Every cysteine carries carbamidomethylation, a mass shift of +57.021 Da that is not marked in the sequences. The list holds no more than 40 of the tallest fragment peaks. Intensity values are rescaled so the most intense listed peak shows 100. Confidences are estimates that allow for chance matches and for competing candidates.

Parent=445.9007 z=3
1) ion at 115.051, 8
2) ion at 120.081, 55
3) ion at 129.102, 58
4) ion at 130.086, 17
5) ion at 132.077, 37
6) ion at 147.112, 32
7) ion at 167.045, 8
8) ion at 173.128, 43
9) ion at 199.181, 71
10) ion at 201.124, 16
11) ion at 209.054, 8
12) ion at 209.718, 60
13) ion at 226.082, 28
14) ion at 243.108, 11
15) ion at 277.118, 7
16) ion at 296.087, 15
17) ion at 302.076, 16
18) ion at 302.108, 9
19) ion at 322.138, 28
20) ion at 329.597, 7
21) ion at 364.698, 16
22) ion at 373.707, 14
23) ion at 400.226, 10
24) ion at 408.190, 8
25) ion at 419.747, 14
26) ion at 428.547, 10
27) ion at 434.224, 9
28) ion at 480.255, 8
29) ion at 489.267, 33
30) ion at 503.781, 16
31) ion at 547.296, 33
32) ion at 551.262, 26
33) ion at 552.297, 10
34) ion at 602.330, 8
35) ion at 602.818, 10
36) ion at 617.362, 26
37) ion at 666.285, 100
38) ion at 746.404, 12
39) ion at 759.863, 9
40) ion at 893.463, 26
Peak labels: 129.102 y1-H2O | 120.081 imm(F) | 489.267 y4 | 547.296 y9²⁺ | 147.112 y1 | 226.082 b2-NH3 | 893.463 y7 | 617.362 y5 | 130.086 y1-NH3 | 364.698 y6-H2O²⁺ | 503.781 y8²⁺ | 373.707 y6²⁺ | 746.404 y6 | 243.108 b2 | 602.818 y10-NH3²⁺
Peptide candidates:
1. NQSIFEKENVK - 99%
Modifications: none
Theoretical neutral mass: 1334.6830 Da
Matched intensity: 42%
Bonds covered: 7 of 10
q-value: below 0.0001
Species: Liquorilactobacillus hordei
Stretches of unproven order: N1-Q2, E8-V10

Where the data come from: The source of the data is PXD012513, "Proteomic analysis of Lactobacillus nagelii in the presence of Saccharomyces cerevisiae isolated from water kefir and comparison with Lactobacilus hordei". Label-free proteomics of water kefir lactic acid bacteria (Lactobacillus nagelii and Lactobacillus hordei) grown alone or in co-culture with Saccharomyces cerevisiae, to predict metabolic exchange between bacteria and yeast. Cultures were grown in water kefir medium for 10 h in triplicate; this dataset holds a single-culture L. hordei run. Recorded for this sample: organism: Liquorilactobacillus hordei; strain: TMW 1.1822; material: whole culture cells; treatment: none (single culture); time: 10 hour; medium: water kefir medium. Protease for the digest: trypsin. MS/MS on Q Exactive HF, fragmentation by HCD.